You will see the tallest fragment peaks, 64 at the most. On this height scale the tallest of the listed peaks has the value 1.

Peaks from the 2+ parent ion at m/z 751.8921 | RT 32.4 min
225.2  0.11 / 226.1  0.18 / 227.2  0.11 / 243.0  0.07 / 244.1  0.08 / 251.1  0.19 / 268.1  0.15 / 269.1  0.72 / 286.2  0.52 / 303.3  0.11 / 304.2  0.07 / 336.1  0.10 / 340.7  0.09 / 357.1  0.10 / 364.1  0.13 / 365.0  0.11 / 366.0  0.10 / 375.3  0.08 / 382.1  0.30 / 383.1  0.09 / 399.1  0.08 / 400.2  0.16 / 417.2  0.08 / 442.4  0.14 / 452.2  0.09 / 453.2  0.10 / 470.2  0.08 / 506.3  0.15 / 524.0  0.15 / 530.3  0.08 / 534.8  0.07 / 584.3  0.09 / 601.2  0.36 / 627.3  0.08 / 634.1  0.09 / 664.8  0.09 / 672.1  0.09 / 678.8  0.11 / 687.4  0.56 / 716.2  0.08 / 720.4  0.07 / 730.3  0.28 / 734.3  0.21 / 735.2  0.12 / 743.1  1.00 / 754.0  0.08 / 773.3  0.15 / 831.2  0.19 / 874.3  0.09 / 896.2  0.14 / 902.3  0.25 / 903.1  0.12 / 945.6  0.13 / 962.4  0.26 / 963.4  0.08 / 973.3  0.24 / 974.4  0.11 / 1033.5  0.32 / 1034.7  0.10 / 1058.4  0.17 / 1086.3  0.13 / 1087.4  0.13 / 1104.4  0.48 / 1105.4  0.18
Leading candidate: ERLAAMTEALNQR
Reliability: firm, 99%
Modified residues: none; Elemental formula: C61H107N21O21S; Monoisotopic mass: 1501.7671 Da; Mass error: +1.7 ppm; Cleavages seen: 10 of 12; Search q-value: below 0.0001; Taxon: Bacillus subtilis; Measured neutral mass: 1501.770 Da; Residues whose order the peaks leave open: N11-R13
Fragment annotation:
268.1  b2-H2O+
269.1  b2-NH3+
286.2  b2+
382.1  b3-NH3+
383.1  b3-NH3+ 13C
417.2  y3+
452.2  b4-H2O+
453.2  b4-NH3+
470.2  b4+
530.3  y4+
534.8  b10-H2O++
601.2  y5+
687.4  y12++
730.3  y6+
743.1  prec-H2O++
773.3  b7+
831.2  y7+
874.3  a8+
902.3  b8+
903.1  b8+ 13C
962.4  y8+
963.4  y8+ 13C
973.3  b9+
974.4  b9+ 13C
1033.5  y9+
1034.7  y9+ 13C
1087.4  y10-NH3+
1104.4  y10+
1105.4  y10+ 13C

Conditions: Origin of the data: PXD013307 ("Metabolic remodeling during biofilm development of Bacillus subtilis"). The sample originates from Bacillus subtilis subsp. subtilis NCIB 3610 = ATCC 6051 = DSM 10. The sample: strain: NCIB 3610; material: pellicle biofilm cells; time: 32 h. Proteins were proteolysed with trypsin. Ion dissociation was performed by HCD. Fragment masses are of low resolution, good to about 0.5 m/z.